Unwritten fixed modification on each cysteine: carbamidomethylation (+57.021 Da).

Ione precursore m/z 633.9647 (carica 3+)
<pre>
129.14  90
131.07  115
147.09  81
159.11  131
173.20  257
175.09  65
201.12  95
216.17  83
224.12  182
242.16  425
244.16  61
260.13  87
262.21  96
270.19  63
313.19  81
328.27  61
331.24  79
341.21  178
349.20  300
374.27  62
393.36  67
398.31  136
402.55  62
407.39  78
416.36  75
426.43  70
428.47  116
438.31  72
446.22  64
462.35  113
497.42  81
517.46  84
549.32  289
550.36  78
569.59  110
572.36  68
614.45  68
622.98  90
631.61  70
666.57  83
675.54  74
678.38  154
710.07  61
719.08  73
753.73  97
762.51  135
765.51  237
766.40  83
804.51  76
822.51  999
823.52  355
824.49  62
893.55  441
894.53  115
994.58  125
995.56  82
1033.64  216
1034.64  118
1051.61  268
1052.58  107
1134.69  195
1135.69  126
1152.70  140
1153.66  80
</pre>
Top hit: ASTVSSSQTGTAGSESISDK
Chance of being right: 0.99
Modified residues: none
Elemental formula: C74H126N22O36
Calculated mass: 1898.8705 Da
Mass error: +0.9 ppm
Matched intensity: 63%
Bond coverage: 15 of 19
Protein: Uncharacterized protein (TGME49_264040, S8F8E7)
Assigned peaks:
mz,ion
129.14,y1-18
147.09,y1
159.11,b2
242.16,b3-18
244.16,y2-18
260.13,b3
262.21,y2
341.21,b4-18
349.20,y3
446.22,b5
462.35,y4
517.46,y11-18^2+
549.32,y5
550.36,y5 isotope
675.54,y14-18^2+
678.38,y6
719.08,y15-18^2+
762.51,y16-18^2+
765.51,y7
766.40,y7 isotope
804.51,y8-18
822.51,y8
823.52,y8 isotope
893.55,y9
894.53,y9 isotope
994.58,y10
995.56,y10 isotope
1051.61,y11
1052.58,y11 isotope
1152.70,y12
1153.66,y12 isotope

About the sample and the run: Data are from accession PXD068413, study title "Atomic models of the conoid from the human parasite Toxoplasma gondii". Source species: Toxoplasma gondii. Enzyme used for proteolysis: trypsin. MS instrument: Orbitrap Eclipse. Fragment m/z values are accurate only to about 0.5.